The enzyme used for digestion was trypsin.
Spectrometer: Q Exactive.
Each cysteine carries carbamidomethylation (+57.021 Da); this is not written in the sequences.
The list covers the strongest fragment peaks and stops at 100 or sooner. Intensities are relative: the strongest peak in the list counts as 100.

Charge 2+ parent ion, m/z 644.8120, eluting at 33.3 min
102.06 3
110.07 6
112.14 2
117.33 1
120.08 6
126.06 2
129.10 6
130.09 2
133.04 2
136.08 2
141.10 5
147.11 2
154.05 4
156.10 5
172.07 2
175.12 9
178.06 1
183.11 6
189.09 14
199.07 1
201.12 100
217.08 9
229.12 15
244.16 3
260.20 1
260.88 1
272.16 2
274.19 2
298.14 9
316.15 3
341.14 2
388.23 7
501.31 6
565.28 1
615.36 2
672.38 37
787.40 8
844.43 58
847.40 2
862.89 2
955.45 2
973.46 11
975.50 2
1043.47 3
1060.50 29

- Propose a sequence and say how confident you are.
  DISEGDGNLNVR [high, 99%]

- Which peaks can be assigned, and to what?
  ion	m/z
imm. E	102.06
int. GN	172.07
y1	175.12
int. SE-CO	189.09
int. SE-H2O	199.07
a2	201.12
int. SE	217.08
b2	229.12
y2	274.19
b3-H2O	298.14
b3	316.15
y3	388.23
y4	501.31
y5	615.36
y6	672.38
y7	787.40
y8	844.43
y9-H2O	955.45
y9	973.46
y10-NH3	1043.47
y10	1060.50

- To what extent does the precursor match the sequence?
  Compared with the calculated m/z (644.8100), the error amounts to +3.1 ppm.

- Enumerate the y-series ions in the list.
  y1, y2, y3, y4, y5, y6, y7, y8, y9 and y10.

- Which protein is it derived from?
  Methyl-accepting chemotaxis protein (TPE_0434, S5ZS85, Treponema pedis), residues 341 to 352.